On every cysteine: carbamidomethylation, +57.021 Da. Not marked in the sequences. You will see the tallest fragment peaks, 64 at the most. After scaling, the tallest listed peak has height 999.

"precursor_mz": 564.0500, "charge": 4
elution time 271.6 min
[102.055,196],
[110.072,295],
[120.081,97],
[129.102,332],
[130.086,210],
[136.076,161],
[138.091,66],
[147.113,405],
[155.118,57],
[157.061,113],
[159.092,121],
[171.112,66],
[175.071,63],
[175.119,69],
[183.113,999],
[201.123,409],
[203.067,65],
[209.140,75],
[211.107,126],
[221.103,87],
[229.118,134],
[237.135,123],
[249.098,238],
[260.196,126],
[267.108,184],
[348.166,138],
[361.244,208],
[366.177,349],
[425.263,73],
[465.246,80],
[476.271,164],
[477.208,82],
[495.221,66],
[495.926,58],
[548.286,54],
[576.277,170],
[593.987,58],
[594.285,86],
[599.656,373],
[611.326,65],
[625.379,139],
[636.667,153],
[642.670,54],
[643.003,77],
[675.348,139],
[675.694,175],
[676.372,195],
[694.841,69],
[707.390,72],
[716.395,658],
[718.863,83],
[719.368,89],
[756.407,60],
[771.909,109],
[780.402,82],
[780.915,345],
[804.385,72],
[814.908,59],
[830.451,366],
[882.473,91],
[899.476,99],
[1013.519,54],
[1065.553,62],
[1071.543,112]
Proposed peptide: EVVEHVEPLRPYESLDTLK, confident
Formula: C101H161N25O33 | Monoisotopic mass: 2252.1689 Da | Matched intensity: 68% | Bonds covered: 12 of 18 | Protein: EF-hand domain-containing family member C2 (EFHC2, Q5JST6) | Protein positions: 202-220 | Protein's organism: Homo sapiens
Fragment assignments:
[102.055,196] a1+,
[110.072,295] imm H,
[120.081,97] unknown,
[129.102,332] y1-H2O+,
[130.086,210] y1-NH3+,
[136.076,161] imm Y,
[138.091,66] unknown,
[147.113,405] y1+,
[155.118,57] unknown,
[157.061,113] unknown,
[159.092,121] unknown,
[171.112,66] unknown,
[175.071,63] unknown,
[175.119,69] unknown,
[183.113,999] unknown,
[201.123,409] a2+,
[203.067,65] unknown,
[209.140,75] int HV-CO,
[211.107,126] b2-H2O+,
[221.103,87] unknown,
[229.118,134] b2+,
[237.135,123] int HV,
[249.098,238] int EH-H2O,
[260.196,126] y2+,
[267.108,184] int EH,
[348.166,138] int VEH-H2O,
[361.244,208] y3+,
[366.177,349] int VEH,
[425.263,73] unknown,
[465.246,80] int VVEH,
[476.271,164] y4+,
[477.208,82] unknown,
[495.221,66] int EHVE,
[495.926,58] unknown,
[548.286,54] unknown,
[576.277,170] b5-H2O+,
[593.987,58] unknown,
[594.285,86] b5+,
[599.656,373] y15+++,
[611.326,65] y10++,
[625.379,139] unknown,
[636.667,153] unknown,
[642.670,54] y16+++,
[643.003,77] y16+++ isotope,
[675.348,139] b6-H2O+,
[675.694,175] y17+++,
[676.372,195] unknown,
[694.841,69] unknown,
[707.390,72] y12-H2O++,
[716.395,658] y12++,
[718.863,83] unknown,
[719.368,89] unknown,
[756.407,60] int PLRPYE,
[771.909,109] y13-H2O++,
[780.402,82] b13-H2O++,
[780.915,345] y13++,
[804.385,72] b7-H2O+,
[814.908,59] unknown,
[830.451,366] y14++,
[882.473,91] unknown,
[899.476,99] unknown,
[1013.519,54] unknown,
[1065.553,62] y9+,
[1071.543,112] unknown

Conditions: The specimen is from Homo sapiens. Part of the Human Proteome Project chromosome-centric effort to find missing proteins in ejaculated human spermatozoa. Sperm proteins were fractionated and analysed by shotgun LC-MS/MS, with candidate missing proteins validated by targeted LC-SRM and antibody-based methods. Sample details: material: ejaculated spermatozoa. The proteins were cleaved with trypsin. Fragmentation type: HCD.